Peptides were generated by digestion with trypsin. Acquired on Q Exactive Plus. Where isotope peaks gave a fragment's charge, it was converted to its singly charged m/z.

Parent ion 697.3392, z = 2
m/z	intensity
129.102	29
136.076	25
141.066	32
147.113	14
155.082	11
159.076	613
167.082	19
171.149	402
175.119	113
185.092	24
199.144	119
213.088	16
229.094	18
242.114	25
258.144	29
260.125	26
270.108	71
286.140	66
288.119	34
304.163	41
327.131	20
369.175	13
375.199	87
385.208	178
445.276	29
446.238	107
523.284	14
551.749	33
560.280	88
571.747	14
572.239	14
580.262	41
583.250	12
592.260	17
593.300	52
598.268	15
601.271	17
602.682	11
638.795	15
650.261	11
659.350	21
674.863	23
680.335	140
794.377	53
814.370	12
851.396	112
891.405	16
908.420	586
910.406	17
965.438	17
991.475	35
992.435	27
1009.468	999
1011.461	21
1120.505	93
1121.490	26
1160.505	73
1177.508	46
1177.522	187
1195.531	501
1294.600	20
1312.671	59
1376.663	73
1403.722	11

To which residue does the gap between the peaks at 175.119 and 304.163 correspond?
A difference of 129.044 is observed; it matches glutamate (E), residue mass 129.043.

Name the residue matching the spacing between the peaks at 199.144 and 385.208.
A difference of 186.064 is observed; it matches glutamate (E) with carbamidomethylation, residue mass 186.064.

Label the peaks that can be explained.
* 175.119 = y1 +R
* 304.163 = y2 +E
* 375.199 = y3 +A
* 446.238 = y4 +A
* 593.300 = y5 +F
* 680.335 = y6 +S
* 794.377 = y7 +N
* 851.396 = y8 +G
* 908.420 = y9 +G
* 1009.468 = y10 +T
* 1195.531 = y11 +E[Carbamidomethyl]
* 598.268 = y11^2+
* 1294.600 = y12 +V
* 199.144 = b2 +VV
* 385.208 = b3 +E[Carbamidomethyl]
* 891.405 = y9-NH3
* 992.435 = y10-NH3
* 1177.522 = y11-H2O
* 638.795 = y12-H2O^2+
* 171.149 = a2
* 141.066 = internal TG-H2O
* 159.076 = internal TG
* 229.094 = internal GGN
* 258.144 = internal VE[Carbamidomethyl]-CO
* 260.125 = internal E[Carbamidomethyl]T-CO
* 270.108 = internal E[Carbamidomethyl]T-H2O
* 286.140 = internal VE[Carbamidomethyl]
* 288.119 = internal E[Carbamidomethyl]T

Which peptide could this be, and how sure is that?
VVE[Carbamidomethyl]TGGNSFAAER (prob. 0.90)

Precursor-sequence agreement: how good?
Compared with the calculated m/z (697.3390), the error amounts to +0.4 ppm.

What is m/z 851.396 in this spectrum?
m/z: 851.396 | Ion: y8 | Description: the last 8 residues (GNSFAAER), charge 1+

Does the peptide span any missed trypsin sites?
There are none.

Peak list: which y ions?
y1, y2, y3, y4, y5, y6, y7, y8, y9, y10, y11 and y12.